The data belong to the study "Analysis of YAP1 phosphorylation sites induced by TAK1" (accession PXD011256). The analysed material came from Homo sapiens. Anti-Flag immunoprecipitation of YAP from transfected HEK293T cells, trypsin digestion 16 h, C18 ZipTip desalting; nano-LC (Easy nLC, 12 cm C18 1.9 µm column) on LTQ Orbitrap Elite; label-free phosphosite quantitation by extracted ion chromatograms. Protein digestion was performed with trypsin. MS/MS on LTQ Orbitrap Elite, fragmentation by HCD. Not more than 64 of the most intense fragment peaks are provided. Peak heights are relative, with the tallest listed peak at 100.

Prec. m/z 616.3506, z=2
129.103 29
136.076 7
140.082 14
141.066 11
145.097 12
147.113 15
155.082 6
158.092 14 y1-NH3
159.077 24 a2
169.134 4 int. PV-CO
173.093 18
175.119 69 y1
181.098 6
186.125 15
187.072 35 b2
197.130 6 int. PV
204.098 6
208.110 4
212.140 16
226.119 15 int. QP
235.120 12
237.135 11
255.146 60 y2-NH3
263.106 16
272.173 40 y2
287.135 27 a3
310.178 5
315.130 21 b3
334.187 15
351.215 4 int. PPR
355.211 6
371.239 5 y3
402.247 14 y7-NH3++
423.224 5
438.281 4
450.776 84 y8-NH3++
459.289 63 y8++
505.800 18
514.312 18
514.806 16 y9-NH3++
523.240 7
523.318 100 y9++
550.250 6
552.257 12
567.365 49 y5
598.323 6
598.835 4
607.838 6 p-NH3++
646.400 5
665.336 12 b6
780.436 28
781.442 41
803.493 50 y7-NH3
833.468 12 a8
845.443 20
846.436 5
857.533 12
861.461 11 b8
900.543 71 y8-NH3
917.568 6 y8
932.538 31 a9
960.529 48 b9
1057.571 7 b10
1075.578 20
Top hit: GEQPPRPVVPR
Certainty: very strong
Mods: none
Elemental formula: C54H90N18O15
Monoisotopic mass: 1230.6833 Da
Mass error: +2.7 ppm
Matched intensity: 68%
Protein: Zinc finger protein 48 (ZNF48, Q96MX3)
Position in protein: 244-254
Observed mass: 1230.687 Da
Order taken from the database: G1-E2, P4-R6, P7-V8